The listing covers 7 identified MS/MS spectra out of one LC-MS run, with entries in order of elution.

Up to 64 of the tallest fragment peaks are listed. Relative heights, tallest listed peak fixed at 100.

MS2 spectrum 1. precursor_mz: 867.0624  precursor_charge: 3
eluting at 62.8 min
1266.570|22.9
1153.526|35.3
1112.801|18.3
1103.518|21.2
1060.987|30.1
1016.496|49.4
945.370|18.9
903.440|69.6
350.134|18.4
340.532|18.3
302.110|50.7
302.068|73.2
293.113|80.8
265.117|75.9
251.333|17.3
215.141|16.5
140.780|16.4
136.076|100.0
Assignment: YEGEAQDPESLIYSGQGGNADKNR at M+1, 90%
Order taken from the database: Y1-E2, E4-D7, P8-I12, G15-R24
Interpreted peaks:
1266.570|22.9 (y12)
1153.526|35.3 (y22++)
1112.801|18.3 (unassigned)
1103.518|21.2 (y11)
1060.987|30.1 (unassigned)
1016.496|49.4 (y10)
945.370|18.9 (unassigned)
903.440|69.6 (y17++)
350.134|18.4 (b3)
340.532|18.3 (unassigned)
302.110|50.7 (unassigned)
302.068|73.2 (unassigned)
293.113|80.8 (b2)
265.117|75.9 (a2)
251.333|17.3 (unassigned)
215.141|16.5 (unassigned)
140.780|16.4 (unassigned)
136.076|100.0 (imm Y)

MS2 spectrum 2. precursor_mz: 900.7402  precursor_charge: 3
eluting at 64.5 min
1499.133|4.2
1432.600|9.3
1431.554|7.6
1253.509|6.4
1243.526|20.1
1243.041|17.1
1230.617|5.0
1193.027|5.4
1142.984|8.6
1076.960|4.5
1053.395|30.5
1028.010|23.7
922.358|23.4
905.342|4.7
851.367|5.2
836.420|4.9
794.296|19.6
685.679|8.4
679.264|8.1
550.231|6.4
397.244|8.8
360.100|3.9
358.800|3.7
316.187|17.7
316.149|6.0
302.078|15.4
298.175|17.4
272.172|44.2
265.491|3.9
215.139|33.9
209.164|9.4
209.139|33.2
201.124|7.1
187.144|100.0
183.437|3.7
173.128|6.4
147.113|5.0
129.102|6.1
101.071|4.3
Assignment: TITVDESEKLNSESIMQDENC(cam)EK at M+1, 99%
Order taken from the database: T1-I2, D5-N11, S12-E13, S14-I15, N20-E22
Interpreted peaks:
1499.133|4.2 (unassigned)
1432.600|9.3 (unassigned)
1431.554|7.6 (unassigned)
1253.509|6.4 (y10)
1243.526|20.1 (unassigned)
1243.041|17.1 (y21++)
1230.617|5.0 (b11)
1193.027|5.4 (unassigned)
1142.984|8.6 (y19++)
1076.960|4.5 (y18-NH3++)
1053.395|30.5 (y8)
1028.010|23.7 (unassigned)
922.358|23.4 (y7)
905.342|4.7 (y7-NH3)
851.367|5.2 (unassigned)
836.420|4.9 (unassigned)
794.296|19.6 (y6)
685.679|8.4 (unassigned)
679.264|8.1 (y5)
550.231|6.4 (y4)
397.244|8.8 (b4-H2O)
360.100|3.9 (unassigned)
358.800|3.7 (unassigned)
316.187|17.7 (b3)
316.149|6.0 (internal TVD)
302.078|15.4 (unassigned)
298.175|17.4 (b3-H2O)
272.172|44.2 (unassigned)
265.491|3.9 (unassigned)
215.139|33.9 (b2)
209.164|9.4 (unassigned)
209.139|33.2 (unassigned)
201.124|7.1 (internal TV)
187.144|100.0 (a2)
183.437|3.7 (unassigned)
173.128|6.4 (internal TV-CO)
147.113|5.0 (y1)
129.102|6.1 (y1-H2O)
101.071|4.3 (imm Q)

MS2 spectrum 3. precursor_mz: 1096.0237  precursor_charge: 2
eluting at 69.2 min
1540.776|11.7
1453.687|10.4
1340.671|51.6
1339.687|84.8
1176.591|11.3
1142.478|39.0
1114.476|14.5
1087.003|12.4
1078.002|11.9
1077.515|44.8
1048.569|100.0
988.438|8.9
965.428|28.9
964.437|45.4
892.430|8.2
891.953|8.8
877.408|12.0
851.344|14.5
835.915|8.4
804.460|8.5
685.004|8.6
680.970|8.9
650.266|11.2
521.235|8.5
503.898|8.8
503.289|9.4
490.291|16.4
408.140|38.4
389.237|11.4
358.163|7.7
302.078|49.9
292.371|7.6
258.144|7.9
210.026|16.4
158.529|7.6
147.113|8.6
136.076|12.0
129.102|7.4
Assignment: YEDLESNPGHPFSAGVTLEK at M+1, 90%
Order taken from the database: Y1-D3, L4-E5, S6-N7, P8-H10, P11-V16, L18-E19
Interpreted peaks:
1540.776|11.7 (y15)
1453.687|10.4 (unassigned)
1340.671|51.6 (unassigned)
1339.687|84.8 (y13)
1176.591|11.3 (unassigned)
1142.478|39.0 (b10)
1114.476|14.5 (a10)
1087.003|12.4 (parent-NH3++)
1078.002|11.9 (unassigned)
1077.515|44.8 (unassigned)
1048.569|100.0 (y10)
988.438|8.9 (unassigned)
965.428|28.9 (unassigned)
964.437|45.4 (unassigned)
892.430|8.2 (unassigned)
891.953|8.8 (y17++)
877.408|12.0 (unassigned)
851.344|14.5 (b7)
835.915|8.4 (unassigned)
804.460|8.5 (unassigned)
685.004|8.6 (unassigned)
680.970|8.9 (unassigned)
650.266|11.2 (b5)
521.235|8.5 (unassigned)
503.898|8.8 (unassigned)
503.289|9.4 (unassigned)
490.291|16.4 (y4)
408.140|38.4 (b3)
389.237|11.4 (y3)
358.163|7.7 (internal EDL)
302.078|49.9 (unassigned)
292.371|7.6 (unassigned)
258.144|7.9 (y2-H2O)
210.026|16.4 (unassigned)
158.529|7.6 (unassigned)
147.113|8.6 (y1)
136.076|12.0 (imm Y)
129.102|7.4 (y1-H2O)

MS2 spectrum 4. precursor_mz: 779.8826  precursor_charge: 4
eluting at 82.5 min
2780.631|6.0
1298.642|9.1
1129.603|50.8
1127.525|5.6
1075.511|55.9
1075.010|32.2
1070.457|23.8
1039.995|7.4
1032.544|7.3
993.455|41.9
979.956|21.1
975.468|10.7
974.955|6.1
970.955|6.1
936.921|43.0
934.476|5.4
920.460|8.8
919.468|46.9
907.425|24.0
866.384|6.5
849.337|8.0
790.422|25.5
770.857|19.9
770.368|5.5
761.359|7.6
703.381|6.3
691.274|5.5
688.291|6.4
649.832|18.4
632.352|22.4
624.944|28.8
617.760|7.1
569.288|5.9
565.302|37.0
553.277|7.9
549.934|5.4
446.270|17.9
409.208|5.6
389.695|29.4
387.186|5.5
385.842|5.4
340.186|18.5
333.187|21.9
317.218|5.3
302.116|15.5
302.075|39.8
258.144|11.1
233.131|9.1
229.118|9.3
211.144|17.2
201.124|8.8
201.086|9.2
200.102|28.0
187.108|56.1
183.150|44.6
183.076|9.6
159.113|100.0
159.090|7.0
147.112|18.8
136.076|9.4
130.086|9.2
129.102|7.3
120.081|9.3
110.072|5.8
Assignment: GSESDVHHPVVSHEFGNGLPIESAWIGTR at M+2, 90%
Order taken from the database: G1-H8, P9-G18, G27-R29
Interpreted peaks:
2780.631|6.0 (unassigned)
1298.642|9.1 (unassigned)
1129.603|50.8 (y10)
1127.525|5.6 (unassigned)
1075.511|55.9 (unassigned)
1075.010|32.2 (unassigned)
1070.457|23.8 (unassigned)
1039.995|7.4 (unassigned)
1032.544|7.3 (y9)
993.455|41.9 (b19++)
979.956|21.1 (unassigned)
975.468|10.7 (unassigned)
974.955|6.1 (unassigned)
970.955|6.1 (unassigned)
936.921|43.0 (b18++)
934.476|5.4 (unassigned)
920.460|8.8 (unassigned)
919.468|46.9 (y8)
907.425|24.0 (unassigned)
866.384|6.5 (unassigned)
849.337|8.0 (b8)
790.422|25.5 (y7)
770.857|19.9 (unassigned)
770.368|5.5 (unassigned)
761.359|7.6 (unassigned)
703.381|6.3 (y6)
691.274|5.5 (unassigned)
688.291|6.4 (unassigned)
649.832|18.4 (unassigned)
632.352|22.4 (y5)
624.944|28.8 (b18+++)
617.760|7.1 (unassigned)
569.288|5.9 (unassigned)
565.302|37.0 (y10++)
553.277|7.9 (unassigned)
549.934|5.4 (unassigned)
446.270|17.9 (y4)
409.208|5.6 (unassigned)
389.695|29.4 (unassigned)
387.186|5.5 (unassigned)
385.842|5.4 (unassigned)
340.186|18.5 (internal PIE)
333.187|21.9 (y3)
317.218|5.3 (unassigned)
302.116|15.5 (unassigned)
302.075|39.8 (unassigned)
258.144|11.1 (unassigned)
233.131|9.1 (unassigned)
229.118|9.3 (unassigned)
211.144|17.2 (unassigned)
201.124|8.8 (unassigned)
201.086|9.2 (unassigned)
200.102|28.0 (unassigned)
187.108|56.1 (unassigned)
183.150|44.6 (unassigned)
183.076|9.6 (unassigned)
159.113|100.0 (unassigned)
159.090|7.0 (imm W)
147.112|18.8 (unassigned)
136.076|9.4 (unassigned)
130.086|9.2 (unassigned)
129.102|7.3 (unassigned)
120.081|9.3 (imm F)
110.072|5.8 (imm H)

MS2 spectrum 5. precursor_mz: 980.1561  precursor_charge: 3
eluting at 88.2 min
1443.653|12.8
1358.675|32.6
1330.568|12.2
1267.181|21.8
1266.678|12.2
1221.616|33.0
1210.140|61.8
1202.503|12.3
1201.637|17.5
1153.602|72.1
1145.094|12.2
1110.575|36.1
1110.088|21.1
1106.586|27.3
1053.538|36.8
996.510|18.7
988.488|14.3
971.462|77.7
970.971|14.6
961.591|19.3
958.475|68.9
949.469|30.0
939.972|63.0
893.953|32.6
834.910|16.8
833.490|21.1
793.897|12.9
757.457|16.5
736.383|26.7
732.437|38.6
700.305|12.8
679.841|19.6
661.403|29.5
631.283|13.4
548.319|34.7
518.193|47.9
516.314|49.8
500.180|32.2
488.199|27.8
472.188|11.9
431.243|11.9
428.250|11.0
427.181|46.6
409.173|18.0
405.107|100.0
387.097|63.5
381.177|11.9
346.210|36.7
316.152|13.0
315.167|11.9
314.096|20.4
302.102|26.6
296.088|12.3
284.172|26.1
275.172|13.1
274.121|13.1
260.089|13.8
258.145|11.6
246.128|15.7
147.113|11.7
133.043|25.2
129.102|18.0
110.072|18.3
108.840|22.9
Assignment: EDC(cam)ILSLNIPLHEATNKDELEAFHK at M+2, 99%
Order taken from the database: E1-C3, P10-L11, H12-K17, D18-A22
Interpreted peaks:
1443.653|12.8 (unassigned)
1358.675|32.6 (unassigned)
1330.568|12.2 (unassigned)
1267.181|21.8 (y22++ 13C)
1266.678|12.2 (y22++)
1221.616|33.0 (unassigned)
1210.140|61.8 (y21++)
1202.503|12.3 (unassigned)
1201.637|17.5 (y21-NH3++)
1153.602|72.1 (y20++)
1145.094|12.2 (y20-NH3++)
1110.575|36.1 (unassigned)
1110.088|21.1 (y19++)
1106.586|27.3 (unassigned)
1053.538|36.8 (y18++)
996.510|18.7 (y17++)
988.488|14.3 (y8)
971.462|77.7 (y8-NH3)
970.971|14.6 (unassigned)
961.591|19.3 (unassigned)
958.475|68.9 (unassigned)
949.469|30.0 (unassigned)
939.972|63.0 (y16++)
893.953|32.6 (unassigned)
834.910|16.8 (y14++)
833.490|21.1 (unassigned)
793.897|12.9 (unassigned)
757.457|16.5 (unassigned)
736.383|26.7 (unassigned)
732.437|38.6 (unassigned)
700.305|12.8 (b6-H2O)
679.841|19.6 (unassigned)
661.403|29.5 (unassigned)
631.283|13.4 (b5)
548.319|34.7 (unassigned)
518.193|47.9 (b4)
516.314|49.8 (unassigned)
500.180|32.2 (b4-H2O)
488.199|27.8 (unassigned)
472.188|11.9 (unassigned)
431.243|11.9 (y3)
428.250|11.0 (internal LSLN)
427.181|46.6 (unassigned)
409.173|18.0 (unassigned)
405.107|100.0 (b3)
387.097|63.5 (b3-H2O)
381.177|11.9 (unassigned)
346.210|36.7 (unassigned)
316.152|13.0 (unassigned)
315.167|11.9 (internal SLN)
314.096|20.4 (unassigned)
302.102|26.6 (unassigned)
296.088|12.3 (unassigned)
284.172|26.1 (y2)
275.172|13.1 (unassigned)
274.121|13.1 (internal C(cam)I)
260.089|13.8 (unassigned)
258.145|11.6 (unassigned)
246.128|15.7 (internal C(cam)I-CO)
147.113|11.7 (y1)
133.043|25.2 (imm C(cam))
129.102|18.0 (y1-H2O)
110.072|18.3 (imm H)
108.840|22.9 (unassigned)

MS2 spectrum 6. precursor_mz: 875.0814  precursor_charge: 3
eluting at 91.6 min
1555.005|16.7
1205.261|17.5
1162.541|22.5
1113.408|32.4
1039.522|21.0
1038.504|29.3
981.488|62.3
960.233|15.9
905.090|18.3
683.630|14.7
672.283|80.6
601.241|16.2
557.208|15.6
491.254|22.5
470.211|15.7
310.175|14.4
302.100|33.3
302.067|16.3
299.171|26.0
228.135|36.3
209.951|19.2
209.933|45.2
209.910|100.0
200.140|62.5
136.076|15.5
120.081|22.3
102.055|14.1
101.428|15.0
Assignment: NLALMTHVTTDEEEGPLVAMC(cam)YK at M+1, 90%
Order taken from the database: N1-L2, L4-T9, T10-E14, P16-V18, Y22-K23
Interpreted peaks:
1555.005|16.7 (unassigned)
1205.261|17.5 (unassigned)
1162.541|22.5 (y20++)
1113.408|32.4 (unassigned)
1039.522|21.0 (unassigned)
1038.504|29.3 (y9)
981.488|62.3 (y8)
960.233|15.9 (unassigned)
905.090|18.3 (unassigned)
683.630|14.7 (unassigned)
672.283|80.6 (y5)
601.241|16.2 (y4)
557.208|15.6 (unassigned)
491.254|22.5 (b9++)
470.211|15.7 (y3)
310.175|14.4 (y2)
302.100|33.3 (unassigned)
302.067|16.3 (unassigned)
299.171|26.0 (b3)
228.135|36.3 (b2)
209.951|19.2 (unassigned)
209.933|45.2 (unassigned)
209.910|100.0 (unassigned)
200.140|62.5 (a2)
136.076|15.5 (imm Y)
120.081|22.3 (unassigned)
102.055|14.1 (imm E)
101.428|15.0 (unassigned)

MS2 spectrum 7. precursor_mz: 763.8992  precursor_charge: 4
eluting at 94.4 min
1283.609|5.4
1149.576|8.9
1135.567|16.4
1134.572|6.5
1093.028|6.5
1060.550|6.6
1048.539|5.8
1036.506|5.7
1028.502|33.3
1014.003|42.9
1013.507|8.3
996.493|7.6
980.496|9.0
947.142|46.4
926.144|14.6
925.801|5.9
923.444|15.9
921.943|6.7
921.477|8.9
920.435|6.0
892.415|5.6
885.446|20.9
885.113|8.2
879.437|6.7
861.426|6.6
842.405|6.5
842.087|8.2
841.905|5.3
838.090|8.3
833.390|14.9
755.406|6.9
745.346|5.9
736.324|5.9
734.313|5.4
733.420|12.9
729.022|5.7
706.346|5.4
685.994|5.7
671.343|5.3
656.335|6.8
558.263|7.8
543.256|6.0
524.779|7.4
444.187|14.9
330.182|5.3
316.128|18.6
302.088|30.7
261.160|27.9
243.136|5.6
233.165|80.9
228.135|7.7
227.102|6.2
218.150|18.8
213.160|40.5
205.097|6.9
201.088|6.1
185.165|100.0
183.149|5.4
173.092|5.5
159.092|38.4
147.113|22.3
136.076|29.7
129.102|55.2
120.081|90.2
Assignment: LVWEQVLKPLYGM(ox)TTDKTVVEEEEAK at M+1, 90%
Order taken from the database: L1-V2, L7-K8, P9-Y11, G12-T18
Interpreted peaks:
1283.609|5.4 (unassigned)
1149.576|8.9 (unassigned)
1135.567|16.4 (unassigned)
1134.572|6.5 (unassigned)
1093.028|6.5 (unassigned)
1060.550|6.6 (b18++)
1048.539|5.8 (unassigned)
1036.506|5.7 (unassigned)
1028.502|33.3 (y18++)
1014.003|42.9 (unassigned)
1013.507|8.3 (unassigned)
996.493|7.6 (y18-CH4SO++)
980.496|9.0 (unassigned)
947.142|46.4 (y24+++)
926.144|14.6 (unassigned)
925.801|5.9 (unassigned)
923.444|15.9 (unassigned)
921.943|6.7 (unassigned)
921.477|8.9 (unassigned)
920.435|6.0 (unassigned)
892.415|5.6 (unassigned)
885.446|20.9 (y23+++ 13C)
885.113|8.2 (y23+++)
879.437|6.7 (unassigned)
861.426|6.6 (unassigned)
842.405|6.5 (y15++ 13C)
842.087|8.2 (y22+++)
841.905|5.3 (y15++)
838.090|8.3 (unassigned)
833.390|14.9 (y7)
755.406|6.9 (b6)
745.346|5.9 (unassigned)
736.324|5.9 (unassigned)
734.313|5.4 (y6)
733.420|12.9 (unassigned)
729.022|5.7 (unassigned)
706.346|5.4 (unassigned)
685.994|5.7 (y18+++)
671.343|5.3 (unassigned)
656.335|6.8 (b5)
558.263|7.8 (unassigned)
543.256|6.0 (internal VWEQ)
524.779|7.4 (unassigned)
444.187|14.9 (internal WEQ)
330.182|5.3 (unassigned)
316.128|18.6 (unassigned)
302.088|30.7 (unassigned)
261.160|27.9 (unassigned)
243.136|5.6 (unassigned)
233.165|80.9 (unassigned)
228.135|7.7 (unassigned)
227.102|6.2 (unassigned)
218.150|18.8 (y2)
213.160|40.5 (b2)
205.097|6.9 (unassigned)
201.088|6.1 (unassigned)
185.165|100.0 (a2)
183.149|5.4 (unassigned)
173.092|5.5 (unassigned)
159.092|38.4 (imm W)
147.113|22.3 (y1)
136.076|29.7 (imm Y)
129.102|55.2 (y1-H2O)
120.081|90.2 (unassigned)

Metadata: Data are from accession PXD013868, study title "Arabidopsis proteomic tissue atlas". The sample was sourced from Arabidopsis thaliana. Sample details: strain: Columbia-0; genotype: wild type. The peptides come from proteins digested with trypsin. Instrument = Q Exactive HF; fragmentation = HCD.